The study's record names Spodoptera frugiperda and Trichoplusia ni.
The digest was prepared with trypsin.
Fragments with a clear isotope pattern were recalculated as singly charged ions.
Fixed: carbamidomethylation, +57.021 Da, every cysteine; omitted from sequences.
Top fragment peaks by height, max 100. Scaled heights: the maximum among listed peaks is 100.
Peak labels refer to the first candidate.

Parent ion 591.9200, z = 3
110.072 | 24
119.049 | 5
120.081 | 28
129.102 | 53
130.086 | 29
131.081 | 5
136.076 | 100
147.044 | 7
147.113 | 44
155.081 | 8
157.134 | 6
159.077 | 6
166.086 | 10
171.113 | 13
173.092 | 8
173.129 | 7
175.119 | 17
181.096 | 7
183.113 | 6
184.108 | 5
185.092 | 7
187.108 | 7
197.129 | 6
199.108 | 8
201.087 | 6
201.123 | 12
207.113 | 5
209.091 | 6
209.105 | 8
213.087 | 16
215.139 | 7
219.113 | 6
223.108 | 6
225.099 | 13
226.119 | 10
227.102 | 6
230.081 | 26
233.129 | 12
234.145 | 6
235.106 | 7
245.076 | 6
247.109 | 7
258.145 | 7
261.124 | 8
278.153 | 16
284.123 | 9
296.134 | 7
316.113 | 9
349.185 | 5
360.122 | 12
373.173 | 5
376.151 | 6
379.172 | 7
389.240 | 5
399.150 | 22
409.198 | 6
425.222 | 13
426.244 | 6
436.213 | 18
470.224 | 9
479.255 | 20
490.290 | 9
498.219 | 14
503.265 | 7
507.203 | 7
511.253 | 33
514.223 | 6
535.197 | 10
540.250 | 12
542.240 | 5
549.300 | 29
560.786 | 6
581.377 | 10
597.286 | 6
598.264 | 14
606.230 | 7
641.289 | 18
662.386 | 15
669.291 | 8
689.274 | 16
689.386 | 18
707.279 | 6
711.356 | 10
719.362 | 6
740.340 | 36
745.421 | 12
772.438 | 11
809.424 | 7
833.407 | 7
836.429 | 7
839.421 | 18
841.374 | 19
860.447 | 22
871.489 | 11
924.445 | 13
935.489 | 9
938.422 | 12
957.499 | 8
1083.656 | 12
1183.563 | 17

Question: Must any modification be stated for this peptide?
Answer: Yes, the peptide bears oxidation on M2.

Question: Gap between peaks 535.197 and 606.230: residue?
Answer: Observed difference: 71.033. Matching residue: alanine (A). Residue mass: 71.037.

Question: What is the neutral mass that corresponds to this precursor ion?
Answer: 1772.738 Da = 3 × (m/z − 1.00728).

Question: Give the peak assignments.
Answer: 110.072: immonium H; 120.081: immonium F; 129.102: y1-H2O; 130.086: y1-NH3; 136.076: immonium Y; 147.113: y1; 247.109: b2-CH4SO; 261.124: y2-NH3; 278.153: y2; 296.134: SHA internal; 316.113: AED internal; 425.222: y3; 507.203: a4; 535.197: b4; 540.250: y4; 606.230: b5; 669.291: y5; 689.274: b6-H2O; 707.279: b6; 841.374: y7; 938.422: y8

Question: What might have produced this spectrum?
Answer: YM(+15.99)SHATEPTAEDFMK [almost certain]

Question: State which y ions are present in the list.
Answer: y1, y2, y3, y4, y5, y7 and y8.

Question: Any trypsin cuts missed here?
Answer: Missed sites: 0.

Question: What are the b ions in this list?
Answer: b4, b5 and b6.